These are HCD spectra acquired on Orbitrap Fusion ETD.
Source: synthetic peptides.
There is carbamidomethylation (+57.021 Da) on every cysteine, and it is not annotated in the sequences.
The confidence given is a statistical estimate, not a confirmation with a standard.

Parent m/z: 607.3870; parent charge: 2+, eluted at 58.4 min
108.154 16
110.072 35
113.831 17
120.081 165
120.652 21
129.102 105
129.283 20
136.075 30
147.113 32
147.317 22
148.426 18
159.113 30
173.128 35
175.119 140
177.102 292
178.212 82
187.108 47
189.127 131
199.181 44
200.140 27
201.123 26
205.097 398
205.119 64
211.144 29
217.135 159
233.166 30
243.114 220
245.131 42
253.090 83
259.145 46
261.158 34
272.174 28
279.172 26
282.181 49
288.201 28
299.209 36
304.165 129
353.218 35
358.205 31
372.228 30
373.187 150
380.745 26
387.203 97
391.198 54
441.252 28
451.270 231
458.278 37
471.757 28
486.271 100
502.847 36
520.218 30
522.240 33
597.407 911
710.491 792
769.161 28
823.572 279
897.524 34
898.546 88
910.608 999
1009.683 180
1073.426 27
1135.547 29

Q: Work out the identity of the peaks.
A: 910.608 (y8); 597.407 (y5); 710.491 (y6); 205.097 (b2); 177.102 (a2); 823.572 (y7); 1009.683 (y9); 120.081 (F immonium); 373.187 (b4-H2O); 175.119 (y1); 304.165 (b3); 486.271 (b5-H2O); 391.198 (b4); 187.108 (internal VS); 299.209 (y5 2+); 173.128 (internal SI-CO); 159.113 (internal VS-CO); 211.144 (internal LP); 288.201 (y2); 201.123 (internal SI)

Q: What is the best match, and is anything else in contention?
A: GFVSILPVILR (confidence 99%)

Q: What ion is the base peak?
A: The peak at m/z 910.608 belongs to y8, i.e. the last 8 residues (SILPVILR), charge 1+.

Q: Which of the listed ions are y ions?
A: y1, y2, y5, y6, y7, y8 and y9.

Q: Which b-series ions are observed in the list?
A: b2, b3 and b4.